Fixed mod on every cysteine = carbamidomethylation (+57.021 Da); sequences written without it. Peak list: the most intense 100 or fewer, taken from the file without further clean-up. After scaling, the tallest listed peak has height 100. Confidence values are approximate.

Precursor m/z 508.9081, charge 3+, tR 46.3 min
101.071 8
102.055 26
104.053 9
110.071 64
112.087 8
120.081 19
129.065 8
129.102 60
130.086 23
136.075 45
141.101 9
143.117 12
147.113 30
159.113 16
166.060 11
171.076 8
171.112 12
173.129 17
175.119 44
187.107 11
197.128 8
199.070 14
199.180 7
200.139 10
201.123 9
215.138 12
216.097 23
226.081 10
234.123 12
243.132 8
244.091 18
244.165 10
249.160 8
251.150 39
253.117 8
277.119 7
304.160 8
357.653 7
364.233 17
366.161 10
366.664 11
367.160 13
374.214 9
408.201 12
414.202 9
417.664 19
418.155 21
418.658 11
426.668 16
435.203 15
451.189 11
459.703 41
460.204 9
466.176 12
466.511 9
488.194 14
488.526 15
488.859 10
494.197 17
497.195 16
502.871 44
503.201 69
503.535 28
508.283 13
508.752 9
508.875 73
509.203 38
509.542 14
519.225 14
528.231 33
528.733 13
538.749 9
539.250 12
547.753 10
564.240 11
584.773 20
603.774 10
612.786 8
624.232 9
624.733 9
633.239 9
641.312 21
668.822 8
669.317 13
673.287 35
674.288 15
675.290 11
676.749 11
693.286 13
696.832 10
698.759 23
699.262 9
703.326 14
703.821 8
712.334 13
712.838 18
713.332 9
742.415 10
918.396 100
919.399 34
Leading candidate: NELLHPQEEMER
Match confidence: 99%
Chemical formula: C63H101N19O23S
Precursor error: -0.9 ppm
Matched intensity: 33%
Bond coverage: 9 of 11
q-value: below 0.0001
Neutral mass: 1523.702 Da
Annotation: imm. Q (101.071), imm. E (102.055), imm. M (104.053), imm. H (110.071), imm. R-NH3 (112.087), y1 (175.119), a2 (216.097), b2-H2O (226.081), b2 (244.091), y2 (304.160), internal LLH (364.233), b7-NH3(2+) (408.201), y3 (435.203), y7-NH3(2+) (451.189), y7(2+) (459.703), y7(2+) iso1 (460.204), y8-H2O(2+) (519.225), y8(2+) (528.231), y8(2+) iso1 (528.733), y4 (564.240), y9(2+) (584.773), y10(2+) (641.312), y5 (693.286), y11-H2O(2+) (696.832), y7 (918.396), y7 iso1 (919.399)

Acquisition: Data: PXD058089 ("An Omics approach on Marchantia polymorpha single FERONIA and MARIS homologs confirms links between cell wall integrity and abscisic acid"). The sample was sourced from Marchantia polymorpha. Conditions of this sample: run type: fraction series; material: thallus with rhizoids; pooled conditions: Tak-1, Tak-2, Mpfer-1, Mpmri-1; extract: strong cation exchange fractionation; fraction: SCX fraction 8. Enzyme used for proteolysis: trypsin. For these measurements the instrument was Q Exactive Plus and fragmentation was done by HCD.